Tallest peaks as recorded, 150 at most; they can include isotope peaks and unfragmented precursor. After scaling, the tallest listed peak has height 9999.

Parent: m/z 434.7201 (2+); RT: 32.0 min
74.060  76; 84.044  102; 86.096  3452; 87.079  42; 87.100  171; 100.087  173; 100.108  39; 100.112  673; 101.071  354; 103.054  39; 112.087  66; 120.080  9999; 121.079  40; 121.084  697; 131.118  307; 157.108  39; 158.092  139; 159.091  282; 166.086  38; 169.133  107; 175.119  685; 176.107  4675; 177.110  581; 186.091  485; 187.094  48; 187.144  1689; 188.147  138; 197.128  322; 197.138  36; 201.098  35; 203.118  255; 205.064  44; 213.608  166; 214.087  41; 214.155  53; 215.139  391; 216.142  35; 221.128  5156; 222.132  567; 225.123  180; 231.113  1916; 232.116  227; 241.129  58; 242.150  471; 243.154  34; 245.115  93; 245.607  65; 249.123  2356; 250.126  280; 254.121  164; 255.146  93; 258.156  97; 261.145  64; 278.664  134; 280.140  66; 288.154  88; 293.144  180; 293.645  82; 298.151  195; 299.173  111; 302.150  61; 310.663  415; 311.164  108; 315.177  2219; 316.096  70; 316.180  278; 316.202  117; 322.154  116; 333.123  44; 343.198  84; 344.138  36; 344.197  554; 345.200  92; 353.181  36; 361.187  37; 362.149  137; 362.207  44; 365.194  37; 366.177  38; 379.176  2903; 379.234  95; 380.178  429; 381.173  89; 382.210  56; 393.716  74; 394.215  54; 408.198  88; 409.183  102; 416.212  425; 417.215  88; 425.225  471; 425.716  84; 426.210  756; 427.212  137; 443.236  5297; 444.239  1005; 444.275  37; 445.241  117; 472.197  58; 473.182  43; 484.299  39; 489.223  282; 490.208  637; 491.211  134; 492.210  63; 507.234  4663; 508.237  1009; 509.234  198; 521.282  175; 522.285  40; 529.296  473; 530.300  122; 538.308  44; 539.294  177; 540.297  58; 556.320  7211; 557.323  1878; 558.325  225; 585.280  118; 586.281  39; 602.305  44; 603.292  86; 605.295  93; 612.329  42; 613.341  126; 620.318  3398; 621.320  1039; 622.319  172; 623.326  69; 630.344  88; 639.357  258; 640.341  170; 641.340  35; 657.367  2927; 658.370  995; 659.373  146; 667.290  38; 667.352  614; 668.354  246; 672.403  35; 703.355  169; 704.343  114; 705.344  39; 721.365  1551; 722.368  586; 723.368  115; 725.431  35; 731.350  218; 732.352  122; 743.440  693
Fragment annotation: T immonium 74.060 | Q-17 immonium 84.044 | L/I immonium 86.096 | L/I immonium M+1 87.100 | Q immonium 101.071 | R-17 immonium 112.087 | F immonium 120.080 | F immonium M+1 121.084 | y1-18 157.108 | y1-17 158.092 | y1 175.119 | internal TI-28 187.144 | internal TI-28 M+1 188.147 | internal TI-18 197.128 | internal GM(+15.99) 205.064 | internal IQ-28 214.155 | internal TI 215.139 | internal TI M+1 216.142 | a2 221.128 | a2 M+1 222.132 | b2-18 231.113 | b2-18 M+1 232.116 | internal IQ 242.150 | internal IQ M+1 243.154 | y4-17^2+ 245.607 | b2 249.123 | b2 M+1 250.126 | y4^2+ 254.121 | y2-64 258.156 | y5-64^2+ 278.664 | internal IQG 299.173 | y5-17^2+ 302.150 | y5^2+ 310.663 | y5^2+ M+1 311.164 | y3-64 315.177 | y3-64 M+1 316.180 | y2 322.154 | internal QGM(+15.99) 333.123 | internal TIQ 343.198 | b3-18 344.197 | b3-18 M+1 345.200 | y6^2+ 361.187 | y3-17 362.149 | b3 362.207 | y3 379.176 | y3 M+1 380.178 | parent-18^2+ 425.716 | parent-17^2+ 426.210 | y4-64 443.236 | y4-64 M+1 444.239 | y4-64 M+2 445.241 | y4-18 489.223 | y4-17 490.208 | y4-17 M+1 491.211 | y4-17 M+2 492.210 | y4 507.234 | y4 M+1 508.237 | y5-64 556.320 | y5-64 M+1 557.323 | y5-64 M+2 558.325 | y5-17 603.292 | y5 620.318 | y5 M+1 621.320 | y5 M+2 622.319 | y5 M+3 623.326 | y6-64 657.367 | y6-64 M+1 658.370 | y6-64 M+2 659.373 | y6-18 703.355 | y6-17 704.343 | y6-17 M+1 705.344 | y6 721.365 | y6 M+1 722.368 | y6 M+2 723.368
Proposed peptides:
1. FTIQGM(+15.99)R [confident]
Modified residues: oxidation on M6
Molecular formula: C37H61N11O11S
Calculated mass: 867.4273 Da
Error: -1.9 ppm
Explained intensity: 82%
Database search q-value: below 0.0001

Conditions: Taxon: Prevotella intermedia ATCC 25611 = DSM 20706. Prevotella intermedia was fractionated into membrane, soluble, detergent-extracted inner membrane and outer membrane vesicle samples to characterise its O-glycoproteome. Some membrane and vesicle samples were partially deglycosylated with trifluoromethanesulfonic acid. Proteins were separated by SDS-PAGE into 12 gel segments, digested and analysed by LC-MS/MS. Sample conditions: strain: ATCC 25611. The peptides come from proteins digested with trypsin. These spectra were measured on Orbitrap Fusion Lumos.